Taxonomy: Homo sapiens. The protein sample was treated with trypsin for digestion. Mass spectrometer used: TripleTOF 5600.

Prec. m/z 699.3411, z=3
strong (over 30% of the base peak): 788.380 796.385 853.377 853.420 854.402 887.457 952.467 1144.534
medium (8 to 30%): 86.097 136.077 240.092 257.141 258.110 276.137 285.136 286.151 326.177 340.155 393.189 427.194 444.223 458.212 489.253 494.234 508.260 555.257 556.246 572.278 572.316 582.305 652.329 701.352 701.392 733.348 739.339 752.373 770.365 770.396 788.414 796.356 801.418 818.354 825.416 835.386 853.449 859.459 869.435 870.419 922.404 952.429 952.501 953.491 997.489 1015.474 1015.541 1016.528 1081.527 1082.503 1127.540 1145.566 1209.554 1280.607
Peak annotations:
86.097: L/I immonium
136.077: Y immonium
258.110: int QE
286.151: y2-NH3
326.177: b3-H2O
427.194: y7++
444.223: b8++
489.253: y3
508.260: b9++
652.329: y4
701.352: b6
739.339: y5
770.365: b7-H2O
788.380: b7
796.385: y6
835.386: y7-H2O
859.459: a8
869.435: b8-H2O
870.419: b8-NH3
887.457: b8
952.429: b17-H2O++
952.467: y8
997.489: b9-H2O
1081.527: y9
1127.540: b10-NH3
1144.534: b10
1209.554: y10
Peptide: KSQDLESVQEVGGSYWQR 0.99
Modifications: none; Elemental formula: C90H138N26O32; Mass error: +2.1 ppm; Matched intensity: 42%; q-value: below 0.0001; Organism: Homo sapiens; Neutral mass: 2095.001 Da; Residues the ladder does not order: K1-E6, W16-R18